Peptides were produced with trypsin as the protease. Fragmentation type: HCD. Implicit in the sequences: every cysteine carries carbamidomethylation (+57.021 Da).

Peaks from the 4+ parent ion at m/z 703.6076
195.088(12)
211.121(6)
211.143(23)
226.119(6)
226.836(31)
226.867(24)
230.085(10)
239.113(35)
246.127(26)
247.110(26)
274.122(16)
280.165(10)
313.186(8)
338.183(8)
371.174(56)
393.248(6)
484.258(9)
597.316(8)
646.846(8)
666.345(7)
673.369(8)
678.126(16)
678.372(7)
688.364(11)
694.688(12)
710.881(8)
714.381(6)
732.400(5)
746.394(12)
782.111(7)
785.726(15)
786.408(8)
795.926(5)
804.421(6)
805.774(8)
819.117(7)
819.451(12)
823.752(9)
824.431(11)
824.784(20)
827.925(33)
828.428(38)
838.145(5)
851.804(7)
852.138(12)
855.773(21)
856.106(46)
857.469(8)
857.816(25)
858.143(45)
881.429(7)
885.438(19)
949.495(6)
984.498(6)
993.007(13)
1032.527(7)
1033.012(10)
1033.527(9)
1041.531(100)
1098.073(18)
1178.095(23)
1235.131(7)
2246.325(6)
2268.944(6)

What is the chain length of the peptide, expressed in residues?
The peptide is 25 residues long.

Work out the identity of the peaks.
ion	m/z
y8	881.43
y11++ +GRV	597.32
y12++ +V	646.85
y13++ +Q	710.88
y14++ +A	746.39
y15++ +Y	827.93
y16++ +D	885.44
y17++ +K	949.50
y18++ +S	993.01
y19++ +P	1041.53
y19+++	694.69
y20++ +L	1098.07
y21++ +C	1178.10
y21+++	785.73
y23+++ +PI	855.77
b2 +VM[+15.9949]	247.11
y18-NH3++	984.50
y19-H2O++	1032.53
y19-NH3++	1033.01
b3-CH4SO	280.17
b4-CH4SO	393.25
internal PSK	313.19
internal PIC	371.17
internal PICL	484.26
y15++ isotope	828.43
y23+++ isotope	856.11

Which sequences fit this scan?
VM[+15.9949]PICLPSKDYAQVGRVGYVSGWGR 99%

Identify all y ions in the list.
y8, y11, y12, y13, y14, y15, y16, y17, y18, y19, y20, y21 and y23.

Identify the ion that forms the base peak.
Peak at m/z 1041.531, assigned y19++: the last 19 residues (PSKDYAQVGRVGYVSGWGR), charge 2+.

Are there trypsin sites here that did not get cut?
2 in total, after K9 and R16.

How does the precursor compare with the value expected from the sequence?
The deviation from the calculated m/z of 703.6072 is +0.6 ppm.